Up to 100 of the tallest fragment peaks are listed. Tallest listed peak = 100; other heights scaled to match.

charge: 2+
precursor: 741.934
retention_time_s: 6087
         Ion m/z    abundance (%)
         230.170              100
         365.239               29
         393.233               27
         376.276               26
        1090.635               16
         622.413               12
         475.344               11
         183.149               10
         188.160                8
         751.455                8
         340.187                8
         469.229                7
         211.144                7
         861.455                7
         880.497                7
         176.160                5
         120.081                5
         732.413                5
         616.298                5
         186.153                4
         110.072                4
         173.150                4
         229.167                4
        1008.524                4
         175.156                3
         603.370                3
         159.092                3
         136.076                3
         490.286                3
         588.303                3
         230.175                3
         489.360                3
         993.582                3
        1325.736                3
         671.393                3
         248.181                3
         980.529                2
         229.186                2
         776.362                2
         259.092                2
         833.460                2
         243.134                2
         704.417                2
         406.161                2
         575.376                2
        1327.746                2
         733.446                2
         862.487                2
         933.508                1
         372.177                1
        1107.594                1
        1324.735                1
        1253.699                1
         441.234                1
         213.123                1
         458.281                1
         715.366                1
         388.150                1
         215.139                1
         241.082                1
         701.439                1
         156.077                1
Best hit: [TMT6plex]-YPLEEFVK[TMT6plex] [0.99]
Molecular formula: C66[13C]8H113N11[15N]2O18 | Intensity explained: 83% | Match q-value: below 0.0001 | Species: Homo sapiens | Measured neutral mass: 1481.853 Da
Peak annotations: 120.081 imm(F); 136.076 imm(Y); 183.149 int PL-CO; 211.144 int PL; 215.139 int LE-CO; 230.170 intact tag; 241.082 int EE-H2O; 243.134 int LE; 259.092 int EE; 340.187 int PLE; 365.239 a1; 372.177 int LEE; 376.276 y1; 388.150 int EEF-H2O; 393.233 b1; 406.161 int EEF; 469.229 int PLEE; 475.344 y2; 490.286 b2; 575.376 a3; 603.370 b3; 616.298 int PLEEF; 622.413 y3; 704.417 a4; 715.366 int PLEEFV; 732.413 b4; 733.446 y4-H2O; 751.455 y4; 833.460 a5; 861.455 b5; 862.487 y5-H2O; 880.497 y5; 980.529 a6; 993.582 y6; 1008.524 b6; 1090.635 y7; 1107.594 b7

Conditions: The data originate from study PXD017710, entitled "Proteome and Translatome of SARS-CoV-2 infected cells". organism=Homo sapiens. Recorded for this sample: run type: fraction series; material: cells; fraction: 4. Enzyme used for proteolysis: trypsin. MS2 spectra: HCD, acquired on Q Exactive HF.